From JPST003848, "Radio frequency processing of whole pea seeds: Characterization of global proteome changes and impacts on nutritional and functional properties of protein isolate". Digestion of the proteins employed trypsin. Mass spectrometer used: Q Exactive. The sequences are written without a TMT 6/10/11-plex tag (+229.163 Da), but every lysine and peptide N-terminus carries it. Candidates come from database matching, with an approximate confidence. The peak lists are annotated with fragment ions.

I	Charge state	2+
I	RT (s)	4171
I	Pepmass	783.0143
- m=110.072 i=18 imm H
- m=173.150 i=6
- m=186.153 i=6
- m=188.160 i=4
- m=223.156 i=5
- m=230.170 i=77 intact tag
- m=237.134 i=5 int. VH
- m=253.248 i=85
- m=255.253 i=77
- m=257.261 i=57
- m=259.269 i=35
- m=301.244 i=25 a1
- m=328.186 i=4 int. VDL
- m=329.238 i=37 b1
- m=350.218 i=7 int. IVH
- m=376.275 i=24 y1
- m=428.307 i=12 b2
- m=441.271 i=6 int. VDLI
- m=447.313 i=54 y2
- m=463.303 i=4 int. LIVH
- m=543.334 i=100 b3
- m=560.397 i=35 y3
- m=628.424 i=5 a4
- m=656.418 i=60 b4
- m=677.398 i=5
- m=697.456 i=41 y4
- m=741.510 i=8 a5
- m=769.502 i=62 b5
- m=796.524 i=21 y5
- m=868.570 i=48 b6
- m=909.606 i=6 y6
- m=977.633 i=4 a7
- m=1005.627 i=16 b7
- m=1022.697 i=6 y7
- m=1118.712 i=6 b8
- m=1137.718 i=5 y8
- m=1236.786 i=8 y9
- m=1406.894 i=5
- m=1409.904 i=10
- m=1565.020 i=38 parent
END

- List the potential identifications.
  VVDLIVHIAK
Conf.: 0.99

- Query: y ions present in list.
  y1, y2, y3, y4, y5, y6, y7, y8 and y9.

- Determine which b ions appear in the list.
  b1, b2, b3, b4, b5, b6, b7 and b8.

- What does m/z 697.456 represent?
  The signal at m/z 697.456 corresponds to y4, namely the last 4 residues (HIAK), charge 1+.

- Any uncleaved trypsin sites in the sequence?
  No missed cleavages.